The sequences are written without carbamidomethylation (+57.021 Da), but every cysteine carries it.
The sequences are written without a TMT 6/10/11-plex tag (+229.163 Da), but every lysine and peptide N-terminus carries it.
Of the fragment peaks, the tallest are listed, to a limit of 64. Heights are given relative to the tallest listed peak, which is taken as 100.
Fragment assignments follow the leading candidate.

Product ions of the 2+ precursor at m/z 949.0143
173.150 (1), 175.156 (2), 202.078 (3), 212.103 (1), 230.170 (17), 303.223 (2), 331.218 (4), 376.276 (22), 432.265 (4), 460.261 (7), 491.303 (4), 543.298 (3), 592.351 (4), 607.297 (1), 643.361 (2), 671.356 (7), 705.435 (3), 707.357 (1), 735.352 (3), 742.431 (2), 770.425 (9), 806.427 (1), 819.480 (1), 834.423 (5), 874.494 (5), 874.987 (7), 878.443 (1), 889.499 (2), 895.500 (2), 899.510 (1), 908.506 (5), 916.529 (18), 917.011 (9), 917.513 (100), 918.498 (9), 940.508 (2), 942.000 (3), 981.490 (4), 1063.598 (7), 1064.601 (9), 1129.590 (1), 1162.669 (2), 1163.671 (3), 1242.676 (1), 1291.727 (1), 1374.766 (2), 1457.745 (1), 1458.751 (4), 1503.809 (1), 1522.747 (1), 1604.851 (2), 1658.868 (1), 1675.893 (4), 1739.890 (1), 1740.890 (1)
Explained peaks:
- y1 +K, 376.276
- y2 +D, 491.303
- y3 +T, 592.351
- y4 +L, 705.435
- y5 +N, 819.480
- y6 +P, 916.529
- y7 +F, 1063.598
- y8 +V, 1162.669
- b1 +T, 331.218
- b2 +E, 460.261
- b3 +M[+15.9949], 607.297
- b4 +Q, 735.352
- b5 +V, 834.423
- b6 +F, 981.490
- y6-NH3, 899.510
- b3-CH4SO, 543.298
- b4-CH4SO, 671.356
- b5-CH4SO, 770.425
- b11-CH4SO, 1457.745
- a1, 303.223
- a2, 432.265
- a4, 707.357
- a5, 806.427
- parent-CH4SO++, 917.011
- whole tag, 230.170
- y7 isotope, 1064.601
Top candidate: TEM[+15.9949]QVFPNLTDK
Est. probability: 0.99
Elemental formula: C78[13C]8H139N17[15N]2O26S; Mass error: +3.8 ppm; Share of listed intensity explained: 47%; Order taken from the database: none

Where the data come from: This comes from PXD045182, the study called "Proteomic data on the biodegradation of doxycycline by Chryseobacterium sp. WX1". Sample from Chryseobacterium sp. P567. The sample: strain: WX1; material: cells; time: 24 h; medium: doxycycline degradation medium. Proteolysis was carried out with trypsin. Instrument: Orbitrap Exploris 480; fragmentation: HCD.